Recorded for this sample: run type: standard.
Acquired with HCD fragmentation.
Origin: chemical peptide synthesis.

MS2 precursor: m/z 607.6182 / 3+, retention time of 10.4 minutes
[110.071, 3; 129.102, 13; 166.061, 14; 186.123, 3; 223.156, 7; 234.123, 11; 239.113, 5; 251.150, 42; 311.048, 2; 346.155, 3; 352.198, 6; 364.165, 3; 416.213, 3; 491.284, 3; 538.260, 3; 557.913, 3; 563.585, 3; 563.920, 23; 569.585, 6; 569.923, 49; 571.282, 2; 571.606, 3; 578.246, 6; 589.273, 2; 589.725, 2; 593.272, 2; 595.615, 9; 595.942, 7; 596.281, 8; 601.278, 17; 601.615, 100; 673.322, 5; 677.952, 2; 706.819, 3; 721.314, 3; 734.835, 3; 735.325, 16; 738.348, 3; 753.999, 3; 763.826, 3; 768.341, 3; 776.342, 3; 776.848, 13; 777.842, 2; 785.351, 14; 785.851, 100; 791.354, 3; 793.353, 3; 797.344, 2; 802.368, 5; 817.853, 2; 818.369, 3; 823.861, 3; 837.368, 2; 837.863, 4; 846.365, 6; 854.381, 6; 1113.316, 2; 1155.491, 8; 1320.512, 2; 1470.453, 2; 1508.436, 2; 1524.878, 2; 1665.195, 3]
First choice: IHTGEKPYEC(cam)NKC(cam)GK
ID confidence: 99%
Elemental formula: C76H121N23O25S2
Theoretical neutral mass: 1819.8345 Da
Precursor error: -1.0 ppm
Matched intensity: 66%
Precursor neutral mass: 1819.833 Da
Explained peaks:
[110.071, 3 (H immonium); 129.102, 13 (y1-H2O); 166.061, 14 (unknown); 186.123, 3 (y2-H2O); 223.156, 7 (a2); 234.123, 11 (unknown); 239.113, 5 (internal HT); 251.150, 42 (b2); 311.048, 2 (unknown); 346.155, 3 (y3-H2O); 352.198, 6 (b3); 364.165, 3 (y3); 416.213, 3 (internal TGEK); 491.284, 3 (unknown); 538.260, 3 (b5); 557.913, 3 (unknown); 563.585, 3 (unknown); 563.920, 23 (unknown); 569.585, 6 (unknown); 569.923, 49 (y14^3+); 571.282, 2 (unknown); 571.606, 3 (unknown); 578.246, 6 (y9^2+); 589.273, 2 (y5-NH3); 589.725, 2 (unknown); 593.272, 2 (unknown); 595.615, 9 (unknown); 595.942, 7 (unknown); 596.281, 8 (unknown); 601.278, 17 (unknown); 601.615, 100 (precursor-H2O^3+); 673.322, 5 (unknown); 677.952, 2 (unknown); 706.819, 3 (y11^2+); 721.314, 3 (unknown); 734.835, 3 (unknown); 735.325, 16 (y12^2+); 738.348, 3 (unknown); 753.999, 3 (unknown); 763.826, 3 (unknown); 768.341, 3 (unknown); 776.342, 3 (unknown); 776.848, 13 (y13-H2O^2+); 777.842, 2 (unknown); 785.351, 14 (unknown); 785.851, 100 (y13^2+); 791.354, 3 (unknown); 793.353, 3 (unknown); 797.344, 2 (unknown); 802.368, 5 (unknown); 817.853, 2 (unknown); 818.369, 3 (unknown); 823.861, 3 (unknown); 837.368, 2 (unknown); 837.863, 4 (b14^2+); 846.365, 6 (unknown); 854.381, 6 (y14^2+); 1113.316, 2 (unknown); 1155.491, 8 (y9); 1320.512, 2 (unknown); 1470.453, 2 (unknown); 1508.436, 2 (unknown); 1524.878, 2 (unknown); 1665.195, 3 (unknown)]